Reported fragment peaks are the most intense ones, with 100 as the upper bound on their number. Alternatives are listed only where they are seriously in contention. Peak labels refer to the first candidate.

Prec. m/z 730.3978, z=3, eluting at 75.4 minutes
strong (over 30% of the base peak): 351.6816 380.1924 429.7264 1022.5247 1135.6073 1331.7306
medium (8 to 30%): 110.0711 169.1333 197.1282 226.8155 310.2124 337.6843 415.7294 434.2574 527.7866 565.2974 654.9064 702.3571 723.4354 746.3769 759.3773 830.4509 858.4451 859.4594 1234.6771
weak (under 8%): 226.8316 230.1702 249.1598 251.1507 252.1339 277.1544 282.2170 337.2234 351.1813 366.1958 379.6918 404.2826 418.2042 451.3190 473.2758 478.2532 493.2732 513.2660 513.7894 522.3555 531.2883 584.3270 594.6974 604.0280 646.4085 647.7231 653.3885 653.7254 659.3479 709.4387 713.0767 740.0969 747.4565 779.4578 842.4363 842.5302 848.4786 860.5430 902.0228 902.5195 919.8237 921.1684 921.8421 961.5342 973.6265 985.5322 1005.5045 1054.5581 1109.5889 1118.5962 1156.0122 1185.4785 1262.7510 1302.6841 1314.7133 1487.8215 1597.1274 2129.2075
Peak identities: 110.0711 is H immonium; 169.1333 is int. VP-CO; 197.1282 is int. VP; 249.1598 is int. IY-CO; 277.1544 is int. IY; 310.2124 is int. PVI; 351.6816 is b3++; 380.1924 is b4++; 418.2042 is y3; 429.7264 is b5++; 434.2574 is b1; 473.2758 is int. PVIY; 478.2532 is b6++; 527.7866 is b7++; 531.2883 is y4; 565.2974 is b2; 584.3270 is b8++; 659.3479 is y5; 702.3571 is b3; 746.3769 is y6; 759.3773 is b4; 830.4509 is a5; 842.4363 is y7-NH3; 858.4451 is b5; 859.4594 is y7; 1005.5045 is y8-NH3; 1022.5247 is y8; 1054.5581 is b7; 1135.6073 is y9; 1234.6771 is y10; 1314.7133 is y11-NH3; 1331.7306 is y11; 1487.8215 is y13
Best hit: (tmtpro)-EMHGVPVIYLSQLNER
Conf.: 0.99
Mods: a TMTpro tag on the N-terminus | Chemical formula: C91[13C]7H158N24[15N]2O28S | Mass error: +3.7 ppm | Intensity explained: 73% | Residues the ladder does not order: N14-R16

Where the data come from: Enzyme: trypsin. The instrument in this experiment was Orbitrap Fusion Lumos.